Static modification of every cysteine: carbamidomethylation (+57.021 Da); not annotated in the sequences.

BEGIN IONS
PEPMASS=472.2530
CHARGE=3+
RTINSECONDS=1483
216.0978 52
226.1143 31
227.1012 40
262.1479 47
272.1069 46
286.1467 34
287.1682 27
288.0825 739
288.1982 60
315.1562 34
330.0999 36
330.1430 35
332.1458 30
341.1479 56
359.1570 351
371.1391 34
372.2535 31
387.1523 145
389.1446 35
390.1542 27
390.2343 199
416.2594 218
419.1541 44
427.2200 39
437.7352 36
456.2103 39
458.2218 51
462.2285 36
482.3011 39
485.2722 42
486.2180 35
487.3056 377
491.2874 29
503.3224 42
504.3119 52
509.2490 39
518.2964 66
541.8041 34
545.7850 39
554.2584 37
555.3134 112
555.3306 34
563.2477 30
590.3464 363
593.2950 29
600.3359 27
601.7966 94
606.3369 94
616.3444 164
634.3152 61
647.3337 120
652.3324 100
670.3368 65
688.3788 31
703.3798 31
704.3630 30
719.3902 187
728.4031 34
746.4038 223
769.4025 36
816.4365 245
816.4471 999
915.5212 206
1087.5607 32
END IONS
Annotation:
390.2343	y3
503.3224	y4
590.3464	y5
719.3902	y6
816.4471	y7
915.5212	y8
1087.5607	y10
601.7966	y11(2+)
287.1682	y5-NH3(2+)
593.2950	y11-NH3(2+)
288.0825	int. N[Deamidated]GD
387.1523	int. VN[Deamidated]GD
427.2200	int. PESL
555.3134	int. PESLK
670.3368	int. PESLKD
Best candidate: IVN[Deamidated]GDVPESLKDK
P(correct): 98%
Not ruled out: nothing close
Modifications: deamidation on N3; Molecular formula: C61H103N15O23; Calculated mass: 1413.7351 Da; Precursor error: +1.4 ppm; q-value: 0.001; Protein match: Chaperone protein ClpB (clpB, Q9A9T4); Organism: Caulobacter vibrioides; Residues whose order the peaks leave open: I1-V2, G4-D5, K11-K13

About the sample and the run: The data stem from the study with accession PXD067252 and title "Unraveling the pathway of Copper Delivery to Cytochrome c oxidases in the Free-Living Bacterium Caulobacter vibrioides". The specimen is from Caulobacter vibrioides NA1000. Sample conditions: strain: NA1000; material: whole cells. For digestion, trypsin was used. For these measurements the instrument was timsTOF Pro.